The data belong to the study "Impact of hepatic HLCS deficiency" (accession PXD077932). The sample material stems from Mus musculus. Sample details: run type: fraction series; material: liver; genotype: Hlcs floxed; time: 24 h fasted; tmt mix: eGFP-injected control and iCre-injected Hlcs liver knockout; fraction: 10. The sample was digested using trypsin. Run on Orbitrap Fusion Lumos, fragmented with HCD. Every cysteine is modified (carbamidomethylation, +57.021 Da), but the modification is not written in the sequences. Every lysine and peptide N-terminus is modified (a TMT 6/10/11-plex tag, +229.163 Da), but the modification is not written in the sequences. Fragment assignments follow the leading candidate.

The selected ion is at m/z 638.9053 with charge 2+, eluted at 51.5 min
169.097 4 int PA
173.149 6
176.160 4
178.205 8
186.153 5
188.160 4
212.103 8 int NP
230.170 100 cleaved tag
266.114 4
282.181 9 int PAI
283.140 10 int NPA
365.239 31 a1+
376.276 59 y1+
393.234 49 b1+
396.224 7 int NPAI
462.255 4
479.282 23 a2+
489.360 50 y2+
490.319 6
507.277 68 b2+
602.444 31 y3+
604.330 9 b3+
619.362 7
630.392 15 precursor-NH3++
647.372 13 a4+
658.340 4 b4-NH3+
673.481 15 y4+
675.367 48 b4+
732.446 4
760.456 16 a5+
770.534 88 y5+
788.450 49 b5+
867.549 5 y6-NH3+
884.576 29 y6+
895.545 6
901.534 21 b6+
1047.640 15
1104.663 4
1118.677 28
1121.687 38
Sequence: YNPAIIK (very strong)
Mods: only the fixed ones
Molecular formula: C55[13C]8H103N11[15N]2O14
Calculated mass: 1275.7957 Da
Mass error: +0.3 ppm
Bonds covered: 6 of 6
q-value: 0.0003
Protein match: Complement component C8 beta chain (C8b, Q8BH35)
Position in protein: 457-463
Species: Mus musculus
Precursor neutral mass: 1275.796 Da
Residues the ladder does not order: none